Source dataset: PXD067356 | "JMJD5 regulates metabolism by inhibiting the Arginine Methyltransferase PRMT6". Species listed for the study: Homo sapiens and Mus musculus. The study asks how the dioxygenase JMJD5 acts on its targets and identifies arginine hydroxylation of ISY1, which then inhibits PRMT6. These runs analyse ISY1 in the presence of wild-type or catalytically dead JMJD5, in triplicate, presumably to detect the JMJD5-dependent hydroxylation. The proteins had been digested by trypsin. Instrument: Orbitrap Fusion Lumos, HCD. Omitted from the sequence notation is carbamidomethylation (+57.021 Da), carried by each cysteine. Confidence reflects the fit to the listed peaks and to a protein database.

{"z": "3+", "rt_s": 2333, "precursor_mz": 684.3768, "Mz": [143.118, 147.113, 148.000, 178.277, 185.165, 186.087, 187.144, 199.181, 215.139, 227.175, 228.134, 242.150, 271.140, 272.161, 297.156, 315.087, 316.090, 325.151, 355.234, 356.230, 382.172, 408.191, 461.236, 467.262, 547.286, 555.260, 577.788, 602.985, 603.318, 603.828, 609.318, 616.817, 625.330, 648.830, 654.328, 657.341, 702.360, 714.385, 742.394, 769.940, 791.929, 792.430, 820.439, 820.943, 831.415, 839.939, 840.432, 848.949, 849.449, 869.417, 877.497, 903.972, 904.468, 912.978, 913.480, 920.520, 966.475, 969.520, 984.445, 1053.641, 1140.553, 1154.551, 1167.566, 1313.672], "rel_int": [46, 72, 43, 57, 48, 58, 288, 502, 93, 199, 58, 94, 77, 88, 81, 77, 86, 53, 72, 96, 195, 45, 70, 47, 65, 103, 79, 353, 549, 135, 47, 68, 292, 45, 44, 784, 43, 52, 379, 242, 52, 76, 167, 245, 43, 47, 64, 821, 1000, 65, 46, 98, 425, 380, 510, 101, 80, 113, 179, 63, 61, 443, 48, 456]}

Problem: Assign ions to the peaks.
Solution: [(147.113, "y1+"), (461.236, "y4+"), (966.475, "y7+"), (1313.672, "y10+"), (657.341, "y10++"), (742.394, "y12++"), (791.929, "y13++"), (820.439, "y14++"), (848.949, "y15++"), (912.978, "y16++"), (969.520, "y17++"), (227.175, "b2+"), (355.234, "b3+"), (648.830, "y10-NH3++"), (839.939, "y15-H2O++"), (840.432, "y15-NH3++"), (903.972, "y16-H2O++"), (904.468, "y16-NH3++"), (199.181, "a2+"), (186.087, "QG internal"), (242.150, "LQ internal"), (271.140, "GGVG internal"), (792.430, "y13++ 13C"), (820.943, "y14++ 13C"), (849.449, "y15++ 13C"), (913.480, "y16++ 13C")]

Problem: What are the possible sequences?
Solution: ILQGGVGIPHIRWYGQEK
Assignment confidence: firm
Lower-ranked matches: -

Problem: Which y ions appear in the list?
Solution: y1, y4, y7, y10, y12, y13, y14, y15, y16 and y17.

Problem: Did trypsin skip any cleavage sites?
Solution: Missed after R12; count 1.